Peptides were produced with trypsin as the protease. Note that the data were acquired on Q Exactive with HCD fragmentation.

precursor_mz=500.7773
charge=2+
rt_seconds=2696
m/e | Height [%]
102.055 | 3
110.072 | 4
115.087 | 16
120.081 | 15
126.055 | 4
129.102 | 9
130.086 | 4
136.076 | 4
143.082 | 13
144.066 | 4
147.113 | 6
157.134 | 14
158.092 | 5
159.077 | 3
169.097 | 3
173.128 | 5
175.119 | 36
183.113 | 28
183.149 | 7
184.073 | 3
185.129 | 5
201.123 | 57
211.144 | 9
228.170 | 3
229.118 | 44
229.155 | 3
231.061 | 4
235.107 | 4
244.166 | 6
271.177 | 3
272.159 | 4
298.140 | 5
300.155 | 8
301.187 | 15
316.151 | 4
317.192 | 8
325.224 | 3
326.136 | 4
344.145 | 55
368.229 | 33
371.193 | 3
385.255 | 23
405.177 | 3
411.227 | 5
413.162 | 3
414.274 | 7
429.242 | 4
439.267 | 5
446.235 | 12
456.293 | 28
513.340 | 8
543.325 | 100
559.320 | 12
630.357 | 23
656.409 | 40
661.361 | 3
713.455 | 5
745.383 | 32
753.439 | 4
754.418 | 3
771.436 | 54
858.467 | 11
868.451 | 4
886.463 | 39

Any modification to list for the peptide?
No, none.

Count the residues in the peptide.
Residue count: 10.

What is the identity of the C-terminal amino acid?
R (arginine).

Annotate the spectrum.
imm. E = 102.06, a(2) = 115.09, b(2) = 143.08, y(1)-NH3 = 158.09, y(1) = 175.12, a(3) = 228.17, y(3) = 317.19, b(4) = 371.19, y(4) = 446.24, y(5) = 559.32, y(6) = 630.36, y(7) = 745.38, y(8) = 858.47

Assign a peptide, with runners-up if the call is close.
* AALDALEAAR | 0.90
Apparently also in the isolation window: LDDLSAPLR, charge 2, m/z 500.28; its peaks: b(2) = 229.12, b(3) = 344.15, y(3) = 385.26, y(4) = 456.29, y(5) = 543.33, y(6) = 656.41, y(7) = 771.44, y(8) = 886.46